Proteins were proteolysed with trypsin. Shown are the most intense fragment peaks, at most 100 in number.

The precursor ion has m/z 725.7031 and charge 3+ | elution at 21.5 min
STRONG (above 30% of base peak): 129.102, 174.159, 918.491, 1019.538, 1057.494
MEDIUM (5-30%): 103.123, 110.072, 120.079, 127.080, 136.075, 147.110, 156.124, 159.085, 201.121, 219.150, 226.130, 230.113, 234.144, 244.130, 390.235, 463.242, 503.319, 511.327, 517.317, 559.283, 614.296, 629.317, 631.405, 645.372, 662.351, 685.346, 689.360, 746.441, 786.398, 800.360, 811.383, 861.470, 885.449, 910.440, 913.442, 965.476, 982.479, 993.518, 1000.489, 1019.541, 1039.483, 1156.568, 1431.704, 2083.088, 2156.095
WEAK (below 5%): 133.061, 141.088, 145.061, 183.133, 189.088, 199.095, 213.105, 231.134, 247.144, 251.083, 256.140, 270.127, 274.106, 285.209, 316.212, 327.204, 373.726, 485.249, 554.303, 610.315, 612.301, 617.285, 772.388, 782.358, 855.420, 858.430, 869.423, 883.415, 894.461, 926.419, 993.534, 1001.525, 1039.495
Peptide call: VFTHEADLSGVTGDN[Deamidated]KLGVSK
Est. probability: 95%
Alternative assignments: -
Error: +0.9 ppm
Intensity explained: 56%
Bonds covered: 16 of 20
Order taken from the database: V1-F2, T3-H4, A6-D7, G18-V19
Interpreted peaks: 110.072 = Imm-H, 120.079 = Imm-F, 129.102 = y1-18, 145.061 = SG internal, 147.110 = y1, 219.150 = a2, 234.144 = y2, 244.130 = N[Deamidated]K internal, 247.144 = b2, 274.106 = TGD internal, 316.212 = y6^2, 373.726 = y7^2, 390.235 = y4, 485.249 = b4, 503.319 = y5, 614.296 = b5, 629.317 = b12^2, 631.405 = y6, 746.441 = y7, 782.358 = b7-18, 800.360 = b7, 861.470 = y8, 885.449 = a8, 913.442 = b8, 918.491 = y9, 982.479 = b9-18, 1000.489 = b9, 1001.525 = y10-18, 1019.538 = y10, 1039.483 = b10-18, 1057.494 = b10, 1156.568 = b11